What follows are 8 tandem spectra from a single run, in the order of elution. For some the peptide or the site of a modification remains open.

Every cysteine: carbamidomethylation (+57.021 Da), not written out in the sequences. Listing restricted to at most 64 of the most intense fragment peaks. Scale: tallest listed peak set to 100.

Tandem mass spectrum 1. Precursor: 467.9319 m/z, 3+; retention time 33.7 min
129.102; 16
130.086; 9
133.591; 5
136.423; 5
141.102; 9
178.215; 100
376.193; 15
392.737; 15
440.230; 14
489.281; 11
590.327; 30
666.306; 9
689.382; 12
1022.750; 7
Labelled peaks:
590.327 → y5
376.193 → y3
689.382 → y6
489.281 → y4
Assignment: K[+114.0429]VEK[+114.0429]VTISNR [less likely, 30%]

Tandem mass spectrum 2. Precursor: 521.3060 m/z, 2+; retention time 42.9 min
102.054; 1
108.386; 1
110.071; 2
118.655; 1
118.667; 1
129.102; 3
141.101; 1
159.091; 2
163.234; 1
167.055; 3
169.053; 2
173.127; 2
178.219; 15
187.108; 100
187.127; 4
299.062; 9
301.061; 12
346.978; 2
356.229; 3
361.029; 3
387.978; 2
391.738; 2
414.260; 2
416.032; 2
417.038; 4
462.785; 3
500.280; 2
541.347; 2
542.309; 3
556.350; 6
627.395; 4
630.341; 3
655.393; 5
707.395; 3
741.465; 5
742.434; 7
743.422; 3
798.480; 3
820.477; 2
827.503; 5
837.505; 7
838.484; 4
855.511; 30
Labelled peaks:
187.108 → y2
855.511 → b6
837.505 → b6-H2O
742.434 → b5
556.350 → internal K[+114.0429]LSL
655.393 → b4
627.395 → a4
838.484 → b6-NH3
356.229 → internal K[+114.0429]L
542.309 → b3
Assignment: GK[+114.0429]K[+114.0429]LSLPA [highly likely, 85%]
Chemical formula: C45H80N14O14 | Calculated monoisotopic mass: 1040.5978 Da | Precursor mass error: -0.4 ppm | Explained intensity: 60% | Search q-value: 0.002 | Stretches of unproven order: G1-K3, P7-A8

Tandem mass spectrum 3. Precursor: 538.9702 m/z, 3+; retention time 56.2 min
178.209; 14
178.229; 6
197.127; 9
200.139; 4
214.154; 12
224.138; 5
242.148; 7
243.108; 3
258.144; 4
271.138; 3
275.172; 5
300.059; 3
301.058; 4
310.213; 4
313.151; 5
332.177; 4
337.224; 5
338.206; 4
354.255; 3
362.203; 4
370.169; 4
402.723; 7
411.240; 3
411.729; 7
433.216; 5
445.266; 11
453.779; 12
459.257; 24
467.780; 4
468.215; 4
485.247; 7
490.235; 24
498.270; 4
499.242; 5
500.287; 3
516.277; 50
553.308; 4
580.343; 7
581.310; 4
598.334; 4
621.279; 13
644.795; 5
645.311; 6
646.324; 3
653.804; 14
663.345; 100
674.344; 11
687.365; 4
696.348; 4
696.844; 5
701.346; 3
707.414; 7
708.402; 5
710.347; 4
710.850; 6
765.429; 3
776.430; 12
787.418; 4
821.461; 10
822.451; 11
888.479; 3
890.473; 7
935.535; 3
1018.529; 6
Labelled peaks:
663.345 → y6
516.277 → y5
459.257 → y4
776.430 → y7
214.154 → a2
822.451 → b6-NH3
821.461 → b6-H2O
580.343 → b4-NH3
242.148 → b2
890.473 → y8
707.414 → b5-H2O
485.247 → internal K[+114.0429]QN
411.729 → b6-NH3++
1018.529 → y9
224.138 → b2-H2O
337.224 → b3-H2O
708.402 → b5-NH3
275.172 → y2
313.151 → internal PSQ
338.206 → b3-NH3
498.270 → y5-H2O
598.334 → internal IK[+114.0429]QN
258.144 → y2-NH3
370.169 → internal GPSQ
467.780 → b7-H2O++
332.177 → y6++
362.203 → y3
935.535 → b7-NH3
411.240 → b6-H2O++
646.324 → y6-NH3
243.108 → internal QN
Assignment: QLIK[+114.0429]QNIFGPSQK [almost certain, 99%]
Chemical formula: C72H119N21O21 | Calculated monoisotopic mass: 1613.8889 Da | Precursor mass error: -0.1 ppm | Explained intensity: 61% | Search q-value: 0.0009 | Taxon: Homo sapiens | Termini: one end was not made by the enzyme | Stretches of unproven order: Q1-L2, I3-K4, Q12-K13

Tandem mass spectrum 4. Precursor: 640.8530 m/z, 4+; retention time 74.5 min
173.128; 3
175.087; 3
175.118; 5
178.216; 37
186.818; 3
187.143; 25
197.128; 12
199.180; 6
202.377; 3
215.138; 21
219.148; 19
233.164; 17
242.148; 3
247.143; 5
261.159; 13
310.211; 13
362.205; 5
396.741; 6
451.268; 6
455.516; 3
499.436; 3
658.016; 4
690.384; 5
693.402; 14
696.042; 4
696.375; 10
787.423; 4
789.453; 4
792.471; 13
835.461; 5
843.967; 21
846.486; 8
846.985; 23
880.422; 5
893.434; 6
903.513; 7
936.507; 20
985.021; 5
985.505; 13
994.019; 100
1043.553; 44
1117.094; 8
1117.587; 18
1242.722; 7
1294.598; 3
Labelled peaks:
994.019 → y16++
1043.553 → y17++
187.143 → a2
215.138 → b2
843.967 → y13++
936.507 → y15++
219.148 → internal FV-CO
1117.587 → y18++ isotope
233.164 → internal LF-CO
693.402 → y4
310.211 → b3-H2O
985.505 → y16-NH3++
792.471 → y5
261.159 → internal LF
197.128 → b2-H2O
696.375 → y17+++ isotope
1117.094 → y18++
903.513 → y6-NH3
451.268 → y3
396.741 → y5++
175.118 → y1
985.021 → y16-H2O++
835.461 → y13-NH3++
247.143 → internal FV
362.205 → internal TLF
696.042 → y17+++
Assignment: LTLFVN[+0.9840]GQPRPLESSQVK[+114.0429]YLR [highly likely, 90%]
Chemical formula: C115H186N32O34 | Calculated monoisotopic mass: 2559.3809 Da | Precursor mass error: +0.8 ppm | Explained intensity: 76% | Taxon: Homo sapiens | Stretches of unproven order: L1-T2, G7-Q8, P9-Q16, Y19-L20

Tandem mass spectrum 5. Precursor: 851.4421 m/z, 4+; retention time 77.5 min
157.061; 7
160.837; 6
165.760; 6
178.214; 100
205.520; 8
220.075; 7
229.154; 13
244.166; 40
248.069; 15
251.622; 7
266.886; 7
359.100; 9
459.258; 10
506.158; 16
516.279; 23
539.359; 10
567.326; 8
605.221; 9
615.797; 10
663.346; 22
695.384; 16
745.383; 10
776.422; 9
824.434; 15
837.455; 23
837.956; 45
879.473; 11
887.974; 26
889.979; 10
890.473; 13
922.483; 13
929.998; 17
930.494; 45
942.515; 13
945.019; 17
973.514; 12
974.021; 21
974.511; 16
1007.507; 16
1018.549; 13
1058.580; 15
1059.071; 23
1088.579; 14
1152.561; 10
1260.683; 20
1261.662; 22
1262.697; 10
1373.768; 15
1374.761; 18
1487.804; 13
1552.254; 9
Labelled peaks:
837.956 → y15++ isotope
244.166 → y2
887.974 → y16++
837.455 → y15++
1058.580 → y19++
879.473 → y16-NH3++
539.359 → y5
Assignment: GNPK[+114.0429]QVQEYQDLLTPVLHHTTEGYPVVPK as its M+1 isotope [about even, 55%]

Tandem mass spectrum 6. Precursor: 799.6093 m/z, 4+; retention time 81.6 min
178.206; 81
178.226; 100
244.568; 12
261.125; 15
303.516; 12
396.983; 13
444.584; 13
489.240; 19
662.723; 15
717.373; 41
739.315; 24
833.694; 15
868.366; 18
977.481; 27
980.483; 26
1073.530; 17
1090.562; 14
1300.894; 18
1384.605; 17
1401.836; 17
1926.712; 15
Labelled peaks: no ion series assigned
Assignment: unknown

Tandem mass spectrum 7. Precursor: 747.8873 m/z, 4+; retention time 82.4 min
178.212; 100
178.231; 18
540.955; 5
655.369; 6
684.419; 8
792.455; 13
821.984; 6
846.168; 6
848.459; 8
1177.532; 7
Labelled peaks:
792.455 → y14++
684.419 → y5
1177.532 → b12
Assignment: YGGPPPDSVYSGVQPGIGTEVFVGK[+114.0429]IPR as its M+1 isotope [about even, 60%]

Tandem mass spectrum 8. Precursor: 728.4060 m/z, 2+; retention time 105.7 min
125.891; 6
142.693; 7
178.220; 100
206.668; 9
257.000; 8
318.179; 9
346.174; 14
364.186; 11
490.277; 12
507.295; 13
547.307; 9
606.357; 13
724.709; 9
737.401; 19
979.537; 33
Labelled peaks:
979.537 → y8
737.401 → y7
346.174 → b3-H2O
606.357 → y6
507.295 → y5
490.277 → y8++
364.186 → b3
318.179 → internal VFA
Assignment: YSLIK[+114.0429]MVFAAAK [highly likely, 90%]
Chemical formula: C68H110N16O17S | Calculated monoisotopic mass: 1454.7956 Da | Precursor mass error: +1.3 ppm | Explained intensity: 46% | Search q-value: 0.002 | Taxon: Homo sapiens | Termini: one end was not made by the enzyme | Stretches of unproven order: Y1-L3, F8-K12

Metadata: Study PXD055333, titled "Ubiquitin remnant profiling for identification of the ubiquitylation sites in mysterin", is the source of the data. Sample source (organism): Homo sapiens. The sample: strain: HEK293T; material: cells; genotype: mysterin ATPase mutant (K2426A/K2775A) overexpression; extract: K-ε-GG ubiquitin remnant peptide enrichment. Proteins were subjected to digestion with trypsin. Instrument used: Orbitrap Fusion Lumos. Fragmentation used: HCD.